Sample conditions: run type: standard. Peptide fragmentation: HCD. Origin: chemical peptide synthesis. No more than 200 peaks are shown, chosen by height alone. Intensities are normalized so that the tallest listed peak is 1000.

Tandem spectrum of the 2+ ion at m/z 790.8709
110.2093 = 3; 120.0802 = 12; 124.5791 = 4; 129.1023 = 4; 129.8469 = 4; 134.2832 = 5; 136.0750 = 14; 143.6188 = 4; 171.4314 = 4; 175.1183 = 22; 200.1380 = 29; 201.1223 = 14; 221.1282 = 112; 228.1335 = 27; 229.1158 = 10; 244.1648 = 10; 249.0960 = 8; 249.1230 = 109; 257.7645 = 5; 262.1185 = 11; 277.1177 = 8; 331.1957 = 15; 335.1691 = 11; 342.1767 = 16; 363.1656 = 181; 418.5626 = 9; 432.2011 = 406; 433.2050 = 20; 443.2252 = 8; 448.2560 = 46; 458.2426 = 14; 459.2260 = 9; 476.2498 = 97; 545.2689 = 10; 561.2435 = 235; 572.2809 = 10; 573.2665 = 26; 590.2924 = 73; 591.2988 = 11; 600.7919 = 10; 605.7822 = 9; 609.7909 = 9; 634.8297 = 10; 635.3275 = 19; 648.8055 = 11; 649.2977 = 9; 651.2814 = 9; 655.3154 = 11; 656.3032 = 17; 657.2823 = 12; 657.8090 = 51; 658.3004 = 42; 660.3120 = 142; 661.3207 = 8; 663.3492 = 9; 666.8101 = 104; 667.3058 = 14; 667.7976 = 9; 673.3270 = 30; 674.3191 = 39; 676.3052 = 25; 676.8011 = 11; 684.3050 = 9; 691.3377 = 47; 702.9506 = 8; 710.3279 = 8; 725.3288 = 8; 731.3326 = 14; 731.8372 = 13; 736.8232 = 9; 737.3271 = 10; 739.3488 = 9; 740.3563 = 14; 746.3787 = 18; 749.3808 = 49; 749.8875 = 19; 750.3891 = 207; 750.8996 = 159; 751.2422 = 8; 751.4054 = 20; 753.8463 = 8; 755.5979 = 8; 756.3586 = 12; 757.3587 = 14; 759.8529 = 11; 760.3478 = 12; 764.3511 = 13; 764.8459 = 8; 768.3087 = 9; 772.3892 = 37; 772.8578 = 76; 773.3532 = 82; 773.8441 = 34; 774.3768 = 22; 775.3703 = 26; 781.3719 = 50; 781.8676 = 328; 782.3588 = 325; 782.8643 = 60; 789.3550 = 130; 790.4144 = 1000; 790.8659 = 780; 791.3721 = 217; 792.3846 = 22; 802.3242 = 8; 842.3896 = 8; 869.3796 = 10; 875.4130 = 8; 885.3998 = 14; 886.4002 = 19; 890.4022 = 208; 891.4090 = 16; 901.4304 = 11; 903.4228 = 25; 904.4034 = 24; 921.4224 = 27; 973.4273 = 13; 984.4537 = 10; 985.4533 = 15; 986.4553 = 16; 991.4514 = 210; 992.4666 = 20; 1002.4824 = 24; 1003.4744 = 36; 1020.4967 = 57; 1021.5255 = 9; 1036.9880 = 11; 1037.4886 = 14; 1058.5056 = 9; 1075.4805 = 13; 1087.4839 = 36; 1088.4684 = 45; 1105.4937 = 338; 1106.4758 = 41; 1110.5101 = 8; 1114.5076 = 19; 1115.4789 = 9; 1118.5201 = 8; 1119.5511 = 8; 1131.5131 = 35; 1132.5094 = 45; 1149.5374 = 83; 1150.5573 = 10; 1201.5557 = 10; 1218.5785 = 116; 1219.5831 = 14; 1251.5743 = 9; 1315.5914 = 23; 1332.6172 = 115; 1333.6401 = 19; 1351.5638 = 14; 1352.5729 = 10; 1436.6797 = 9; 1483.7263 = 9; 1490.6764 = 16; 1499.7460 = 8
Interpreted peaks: [(175.1183, "y1"), (432.2011, "y3"), (561.2435, "y4"), (660.3120, "y5"), (890.4022, "y7"), (991.4514, "y8"), (1105.4937, "y9"), (1218.5785, "y10"), (609.7909, "y10(2+)"), (1332.6172, "y11"), (666.8101, "y11(2+)"), (249.1230, "b2"), (363.1656, "b3"), (476.2498, "b4"), (590.2924, "b5"), (691.3377, "b6"), (921.4224, "b8"), (1020.4967, "b9"), (1149.5374, "b10"), (1087.4839, "y9-18"), (1088.4684, "y9-17"), (1201.5557, "y10-17"), (600.7919, "y10-18(2+)"), (1315.5914, "y11-17"), (657.8090, "y11-18(2+)"), (658.3004, "y11-17(2+)"), (458.2426, "b4-18"), (459.2260, "b4-17"), (572.2809, "b5-18"), (573.2665, "b5-17"), (673.3270, "b6-18"), (674.3191, "b6-17"), (774.3768, "b7-18"), (903.4228, "b8-18"), (904.4034, "b8-17"), (1002.4824, "b9-18"), (1003.4744, "b9-17"), (1132.5094, "b10-17"), (221.1282, "a2"), (335.1691, "a3"), (448.2560, "a4"), (663.3492, "a6"), (781.8676, "prec-18(2+)"), (782.3588, "prec-17(2+)"), (790.8659, "prec(2+)"), (200.1380, "internal-NL-28"), (201.1223, "internal-EV-28"), (228.1335, "internal-NL"), (229.1158, "internal-EV"), (262.1185, "internal-FN"), (342.1767, "internal-NLN"), (443.2252, "internal-NLNT"), (120.0802, "immonium F"), (433.2050, "y3 M+1"), (591.2988, "b5 M+1"), (661.3207, "y5 M+1"), (667.3058, "y11(2+) M+1"), (782.8643, "prec-17(2+) M+1"), (791.3721, "prec(2+) M+1"), (891.4090, "y7 M+1"), (1219.5831, "y10 M+1")]
Interpretation: TFNLNTTEVEPC[Carbamidomethyl]R
ID confidence: 0.99
Chemical formula: C66H105N19O24S | Precursor mass error: -1.8 ppm | Bonds covered: 9 of 12